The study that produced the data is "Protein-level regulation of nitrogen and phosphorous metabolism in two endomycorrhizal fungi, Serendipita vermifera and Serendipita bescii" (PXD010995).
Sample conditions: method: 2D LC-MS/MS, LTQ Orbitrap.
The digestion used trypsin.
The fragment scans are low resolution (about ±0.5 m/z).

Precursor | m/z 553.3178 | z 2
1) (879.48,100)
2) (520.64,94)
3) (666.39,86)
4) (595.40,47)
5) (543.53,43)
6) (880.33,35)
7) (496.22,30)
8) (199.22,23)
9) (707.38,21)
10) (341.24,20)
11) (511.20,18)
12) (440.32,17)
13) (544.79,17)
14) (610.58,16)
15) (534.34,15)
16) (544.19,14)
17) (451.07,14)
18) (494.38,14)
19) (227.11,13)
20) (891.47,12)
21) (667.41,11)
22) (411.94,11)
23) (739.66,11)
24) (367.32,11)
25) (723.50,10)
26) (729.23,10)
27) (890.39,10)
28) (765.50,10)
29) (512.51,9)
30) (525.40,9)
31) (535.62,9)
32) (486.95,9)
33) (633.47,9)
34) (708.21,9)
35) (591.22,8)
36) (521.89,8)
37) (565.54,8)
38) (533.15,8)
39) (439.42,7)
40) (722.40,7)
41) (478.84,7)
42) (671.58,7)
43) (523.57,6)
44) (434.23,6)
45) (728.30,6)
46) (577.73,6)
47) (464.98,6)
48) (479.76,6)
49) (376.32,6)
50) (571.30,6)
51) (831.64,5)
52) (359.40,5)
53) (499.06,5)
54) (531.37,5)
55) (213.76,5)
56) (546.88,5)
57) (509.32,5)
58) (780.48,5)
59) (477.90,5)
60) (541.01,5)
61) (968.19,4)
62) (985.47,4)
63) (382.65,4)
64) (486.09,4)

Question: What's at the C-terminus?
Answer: Lysine, K.

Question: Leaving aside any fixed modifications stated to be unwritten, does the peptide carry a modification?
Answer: Negative.

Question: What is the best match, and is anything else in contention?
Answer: LINVAVEYGK [very strong, 99%]

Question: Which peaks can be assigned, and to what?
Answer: y3 367.32; y4 496.22; y5 595.40; y6 666.39; y7 765.50; y8 879.48; b2 227.11; b3 341.24; b4 440.32; b5 511.20; b6 610.58; b7 739.66; b5-17 494.38; b7-17 722.40; a2 199.22; prec-18^2 544.19; y6 iso1 667.41; y8 iso1 880.33

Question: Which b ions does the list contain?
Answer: b2, b3, b4, b5, b6 and b7.

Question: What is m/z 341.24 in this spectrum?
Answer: Ion b3 is the peak at m/z 341.24: the first 3 residues (LIN), charge 1+.

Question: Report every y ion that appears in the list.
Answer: y3, y4, y5, y6, y7 and y8.